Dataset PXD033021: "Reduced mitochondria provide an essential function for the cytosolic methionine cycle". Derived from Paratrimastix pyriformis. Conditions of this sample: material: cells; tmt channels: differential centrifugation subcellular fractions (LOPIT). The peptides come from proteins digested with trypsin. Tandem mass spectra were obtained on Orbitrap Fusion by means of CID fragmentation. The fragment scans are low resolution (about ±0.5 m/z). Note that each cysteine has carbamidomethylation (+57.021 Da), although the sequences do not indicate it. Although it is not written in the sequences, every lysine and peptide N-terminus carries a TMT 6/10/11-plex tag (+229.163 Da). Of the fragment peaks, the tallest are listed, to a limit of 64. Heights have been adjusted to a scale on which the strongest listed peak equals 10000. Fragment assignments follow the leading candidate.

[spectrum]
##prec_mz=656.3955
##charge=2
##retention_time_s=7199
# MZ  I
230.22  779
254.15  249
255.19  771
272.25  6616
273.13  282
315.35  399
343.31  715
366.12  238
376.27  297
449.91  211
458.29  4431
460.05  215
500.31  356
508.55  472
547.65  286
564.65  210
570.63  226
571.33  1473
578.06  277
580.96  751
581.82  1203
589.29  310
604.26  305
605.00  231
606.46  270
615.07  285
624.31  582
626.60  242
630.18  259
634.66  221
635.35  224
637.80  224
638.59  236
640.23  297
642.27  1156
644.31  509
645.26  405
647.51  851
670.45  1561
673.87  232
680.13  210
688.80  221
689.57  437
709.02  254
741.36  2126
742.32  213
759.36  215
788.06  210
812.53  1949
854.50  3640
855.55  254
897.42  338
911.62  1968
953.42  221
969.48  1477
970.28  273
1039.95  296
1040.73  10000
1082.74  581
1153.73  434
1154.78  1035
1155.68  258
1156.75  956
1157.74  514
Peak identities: y2 (272.25), y4 (500.31), y6 (642.27), y7 (741.36), y8 (854.50), y9 (969.48), b1 (343.31), b2 (458.29), b4 (670.45), b6 (812.53), b7 (911.62), b8 (1040.73), y2-H2O (254.15), y2-NH3 (255.19), y6-H2O (624.31), a1 (315.35), y5 or b3 (571.33), prec-H2O++ (647.51), y7 isotope (742.32), y8 isotope (855.55), y9 isotope (970.28)
Possible sequences: {"LDLVAAVEPR": "99%"}
Chemical formula: C56[13C]4H103N14[15N]O17 | Explained intensity: 72% | Bond coverage: 7 of 9 | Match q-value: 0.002 | Organism: Paratrimastix pyriformis | Termini: one end was not made by the enzyme | Residues the ladder does not order: P9-R10